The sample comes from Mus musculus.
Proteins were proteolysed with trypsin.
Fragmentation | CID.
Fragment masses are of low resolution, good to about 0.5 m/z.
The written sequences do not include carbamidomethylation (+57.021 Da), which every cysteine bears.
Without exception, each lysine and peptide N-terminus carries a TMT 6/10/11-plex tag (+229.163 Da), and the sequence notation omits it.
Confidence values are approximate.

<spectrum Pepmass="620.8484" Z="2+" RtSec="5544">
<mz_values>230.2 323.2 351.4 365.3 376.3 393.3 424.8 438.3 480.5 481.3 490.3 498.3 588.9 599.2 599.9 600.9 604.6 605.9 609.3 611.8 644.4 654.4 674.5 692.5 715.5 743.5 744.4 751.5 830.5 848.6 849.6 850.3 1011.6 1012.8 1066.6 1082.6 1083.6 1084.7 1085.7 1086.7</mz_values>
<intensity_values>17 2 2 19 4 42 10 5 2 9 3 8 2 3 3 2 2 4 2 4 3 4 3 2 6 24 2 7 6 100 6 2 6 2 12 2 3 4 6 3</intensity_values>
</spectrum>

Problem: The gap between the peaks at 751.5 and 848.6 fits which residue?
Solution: Peak-to-peak difference 97.1; matches proline (P), residue mass 97.1.

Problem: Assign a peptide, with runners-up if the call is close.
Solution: YPPGVPPER
Probability correct: 0.99

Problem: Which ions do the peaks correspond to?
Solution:
848.6,y8
393.3,b1
743.5,b5
365.3,a1
1066.6,b8
424.8,y8++
481.3,y4-NH3
498.3,y4
751.5,y7
830.5,y8-H2O
715.5,a5
849.6,y8 iso1
654.4,y6
611.8,precursor-H2O++
376.3,y7++
490.3,b2
644.4,b4
744.4,b5 iso1

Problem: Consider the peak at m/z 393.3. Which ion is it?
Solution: What appears at m/z 393.3 is b1, namely the first residue (Y), charge 1+.